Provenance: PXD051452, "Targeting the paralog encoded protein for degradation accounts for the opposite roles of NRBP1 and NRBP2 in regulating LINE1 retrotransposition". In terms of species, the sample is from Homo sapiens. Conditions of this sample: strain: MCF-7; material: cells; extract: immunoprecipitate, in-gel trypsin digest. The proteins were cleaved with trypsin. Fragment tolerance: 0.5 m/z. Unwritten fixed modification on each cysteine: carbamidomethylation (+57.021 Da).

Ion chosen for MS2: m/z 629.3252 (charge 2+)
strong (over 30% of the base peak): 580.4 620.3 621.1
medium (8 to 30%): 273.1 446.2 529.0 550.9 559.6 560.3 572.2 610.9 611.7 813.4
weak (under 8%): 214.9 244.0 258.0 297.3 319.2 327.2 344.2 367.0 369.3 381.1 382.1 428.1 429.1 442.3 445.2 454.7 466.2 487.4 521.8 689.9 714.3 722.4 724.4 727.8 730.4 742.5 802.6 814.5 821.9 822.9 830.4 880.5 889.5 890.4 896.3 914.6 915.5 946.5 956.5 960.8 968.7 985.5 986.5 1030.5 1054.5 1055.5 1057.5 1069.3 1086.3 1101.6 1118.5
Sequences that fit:
- SNAATPTKGPEGK	high
Modifications: none
Share of listed intensity explained: 29%
Cleavages seen: 6 of 12
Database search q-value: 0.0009
Protein match: Histone-lysine N-methyltransferase, H3 lysine-79 specific (DOT1L, Q8TEK3)
Residues: 351-363
Neutral mass: 1256.636 Da
Residues whose order the peaks leave open: S1-N2, P6-K8, G9-E11, G12-K13
Fragment matches: 273.1 is b3; 327.2 is b4-NH3; 344.2 is b4; 428.1 is b5-NH3; 445.2 is b5; 487.4 is y5; 529.0 is y11^2; 620.3 is precursor-H2O^2; 813.4 is y8; 814.5 is y8 13C; 914.6 is y9; 915.5 is y9 13C; 985.5 is y10; 986.5 is y10 13C; 1054.5 is b11; 1055.5 is b11 13C